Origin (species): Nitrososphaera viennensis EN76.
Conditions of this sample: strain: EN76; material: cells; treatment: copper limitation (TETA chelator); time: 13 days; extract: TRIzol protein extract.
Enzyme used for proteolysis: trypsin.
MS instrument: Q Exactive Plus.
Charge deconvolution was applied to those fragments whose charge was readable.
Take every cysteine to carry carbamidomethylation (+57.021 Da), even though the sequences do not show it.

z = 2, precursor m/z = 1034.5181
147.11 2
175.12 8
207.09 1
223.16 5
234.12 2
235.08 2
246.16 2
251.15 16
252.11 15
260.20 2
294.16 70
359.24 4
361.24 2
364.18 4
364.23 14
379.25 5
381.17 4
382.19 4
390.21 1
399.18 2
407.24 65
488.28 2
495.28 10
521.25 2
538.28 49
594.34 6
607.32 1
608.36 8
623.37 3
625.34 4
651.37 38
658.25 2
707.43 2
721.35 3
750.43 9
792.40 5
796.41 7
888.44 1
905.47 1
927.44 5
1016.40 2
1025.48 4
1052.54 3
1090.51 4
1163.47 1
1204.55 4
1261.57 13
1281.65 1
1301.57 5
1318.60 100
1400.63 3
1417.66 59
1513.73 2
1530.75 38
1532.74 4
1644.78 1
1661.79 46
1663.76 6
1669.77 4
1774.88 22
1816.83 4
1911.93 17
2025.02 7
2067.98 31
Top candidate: (carb)-IHLMLVGGNYMGNHELAR
Confidence: probable
Modified residues: carbamylation on the N-terminus
Elemental formula: C89H142N28O25S2
Calculated monoisotopic mass: 2067.0142 Da
Explained intensity: 82%
Cleavages seen: 16 of 17
Neutral mass: 2067.022 Da
Residues whose order the peaks leave open: G12-N13
What each peak is:
175.12,y1
223.16,int HL-CO
246.16,y2
251.15,int HL
252.11,int NH
294.16,b2
359.24,y3
379.25,a3
382.19,int HLM
407.24,b3
488.28,y4
495.28,int HLML
538.28,b4
623.37,a5
625.34,y5
651.37,b5
750.43,b6
796.41,y7
927.44,y8
1090.51,y9
1204.55,y10
1261.57,y11
1301.57,y12-NH3
1318.60,y12
1400.63,y13-NH3
1417.66,y13
1513.73,y14-NH3
1530.75,y14
1661.79,y15
1774.88,y16
1911.93,y17